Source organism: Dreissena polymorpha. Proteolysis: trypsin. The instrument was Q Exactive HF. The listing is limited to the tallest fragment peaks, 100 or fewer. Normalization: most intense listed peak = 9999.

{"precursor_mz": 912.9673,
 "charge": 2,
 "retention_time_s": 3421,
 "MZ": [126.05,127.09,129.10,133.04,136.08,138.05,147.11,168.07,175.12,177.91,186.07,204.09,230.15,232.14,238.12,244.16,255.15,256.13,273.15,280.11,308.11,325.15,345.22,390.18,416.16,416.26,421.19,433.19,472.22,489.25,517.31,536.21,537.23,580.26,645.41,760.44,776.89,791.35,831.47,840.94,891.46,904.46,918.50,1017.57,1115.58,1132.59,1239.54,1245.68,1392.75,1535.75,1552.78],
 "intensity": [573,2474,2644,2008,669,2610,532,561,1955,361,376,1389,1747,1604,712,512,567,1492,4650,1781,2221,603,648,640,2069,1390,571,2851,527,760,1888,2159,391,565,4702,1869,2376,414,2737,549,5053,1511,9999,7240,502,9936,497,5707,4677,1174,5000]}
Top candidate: TK(carb)C(cam)FLDVSADKTALGR
Reliability: 45%
Runners-up: (carb)-TKC(cam)FLDVSADKTALGR - 40%
Source protein: Peptidyl-prolyl cis-trans isomerase (DPMN_034982, A0A9D4RLG6)
Protein positions: 4-19
Organism: Dreissena polymorpha
Neutral mass: 1823.920 Da
Interpreted peaks under the best match: 133.04 = imm. C(cam) | 175.12 = y(1) | 230.15 = internal-KT | 232.14 = y(2) | 255.15 = b(2)-H2O | 256.13 = b(2)-NH3 | 273.15 = b(2) | 280.11 = internal-C(cam)F-CO | 308.11 = internal-C(cam)F | 345.22 = y(3) | 416.16 = b(3)-NH3 | 416.26 = y(4) | 421.19 = internal-C(cam)FL | 433.19 = b(3) | 517.31 = y(5) | 536.21 = internal-C(cam)FLD | 580.26 = b(4) | 645.41 = y(6) | 760.44 = y(7) | 776.89 = y(14)++ | 831.47 = y(8) | 904.46 = precursor-NH3++ | 918.50 = y(9) | 1017.57 = y(10) | 1115.58 = y(11)-NH3 | 1132.59 = y(11) | 1245.68 = y(12) | 1392.75 = y(13) | 1535.75 = y(14)-NH3 | 1552.78 = y(14)